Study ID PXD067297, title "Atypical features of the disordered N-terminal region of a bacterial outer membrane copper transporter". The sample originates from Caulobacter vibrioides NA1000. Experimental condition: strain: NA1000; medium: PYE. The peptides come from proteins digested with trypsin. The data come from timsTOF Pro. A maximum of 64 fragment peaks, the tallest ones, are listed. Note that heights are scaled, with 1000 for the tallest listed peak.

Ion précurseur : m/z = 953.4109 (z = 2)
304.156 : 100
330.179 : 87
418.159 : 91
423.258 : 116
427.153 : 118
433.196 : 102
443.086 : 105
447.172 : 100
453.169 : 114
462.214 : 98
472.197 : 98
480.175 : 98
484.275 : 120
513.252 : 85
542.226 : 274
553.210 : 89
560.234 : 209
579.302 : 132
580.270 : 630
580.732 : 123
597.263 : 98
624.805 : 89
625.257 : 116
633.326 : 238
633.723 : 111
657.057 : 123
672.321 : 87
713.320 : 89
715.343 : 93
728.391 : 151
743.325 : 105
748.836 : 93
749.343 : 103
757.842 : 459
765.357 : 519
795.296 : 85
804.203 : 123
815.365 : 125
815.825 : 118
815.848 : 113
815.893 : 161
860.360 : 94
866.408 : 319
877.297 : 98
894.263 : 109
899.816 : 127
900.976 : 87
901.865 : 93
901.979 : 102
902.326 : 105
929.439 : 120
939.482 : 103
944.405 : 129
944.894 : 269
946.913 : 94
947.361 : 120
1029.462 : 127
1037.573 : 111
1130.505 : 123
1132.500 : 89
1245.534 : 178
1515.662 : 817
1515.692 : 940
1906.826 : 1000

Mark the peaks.
304.16 (y2 +ER); 433.20 (y3 +E); 580.27 (y4 +F); 765.36 (y6 +GQ); 866.41 (y7 +T); 1029.46 (y8 +Y); 1130.51 (y9 +T); 1245.53 (y10 +D); 757.84 (y13++ +PAT); 815.37 (y14++ +D); 560.23 (b5); 748.84 (y13-H2O++); 749.34 (y13-NH3++); 542.23 (b5-H2O); 944.41 (p-H2O++); 944.89 (p-NH3++)

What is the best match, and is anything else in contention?
EFDPATDTYTGQFEER
Estimated confidence: near certain, 99%
Close rivals: -

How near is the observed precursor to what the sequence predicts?
The error is +0.4 ppm relative to the theoretical m/z of 953.4105.

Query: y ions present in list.
y2, y3, y4, y6, y7, y8, y9, y10, y13 and y14.

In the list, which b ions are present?
b5.